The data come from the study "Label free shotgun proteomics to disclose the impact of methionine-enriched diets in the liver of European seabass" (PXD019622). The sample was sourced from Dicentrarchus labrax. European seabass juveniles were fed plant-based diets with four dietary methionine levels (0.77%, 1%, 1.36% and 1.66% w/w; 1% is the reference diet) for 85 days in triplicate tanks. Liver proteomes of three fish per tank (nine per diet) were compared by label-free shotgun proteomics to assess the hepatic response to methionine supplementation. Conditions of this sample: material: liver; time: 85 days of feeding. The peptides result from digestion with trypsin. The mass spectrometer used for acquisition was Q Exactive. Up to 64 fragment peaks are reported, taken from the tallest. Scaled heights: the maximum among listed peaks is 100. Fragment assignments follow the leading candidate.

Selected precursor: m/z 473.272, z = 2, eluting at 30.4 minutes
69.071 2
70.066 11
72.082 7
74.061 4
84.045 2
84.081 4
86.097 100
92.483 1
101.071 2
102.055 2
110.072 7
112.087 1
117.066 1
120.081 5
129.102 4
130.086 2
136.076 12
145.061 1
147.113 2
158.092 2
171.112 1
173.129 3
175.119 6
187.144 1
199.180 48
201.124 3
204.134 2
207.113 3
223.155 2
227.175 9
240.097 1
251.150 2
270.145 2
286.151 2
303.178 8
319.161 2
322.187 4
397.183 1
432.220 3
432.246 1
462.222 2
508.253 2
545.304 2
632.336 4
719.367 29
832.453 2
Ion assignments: y_1 +R 175.119; y_2 +Q 303.178; y_3 +E 432.220; y_4 +I 545.304; y_5 +S 632.336; y_6 +S 719.367; y_7 +I 832.453; b_2 +II 227.175; y_1-NH3 158.092; y_2-NH3 286.151; a_2 199.180; int. IS-CO 173.129; int. IS 201.124; Imm-E-H2O 84.045; Imm-L/I 86.097; Imm-Q 101.071; Imm-E 102.055; Imm-R-NH3 112.087
Assignment: IISSIEQR (prob. 0.99)
PTMs: none | Elemental formula: C40H72N12O14 | Calculated mass: 944.5291 Da | Bonds covered: 7 of 7 | Neutral mass: 944.529 Da | Residues whose order the peaks leave open: none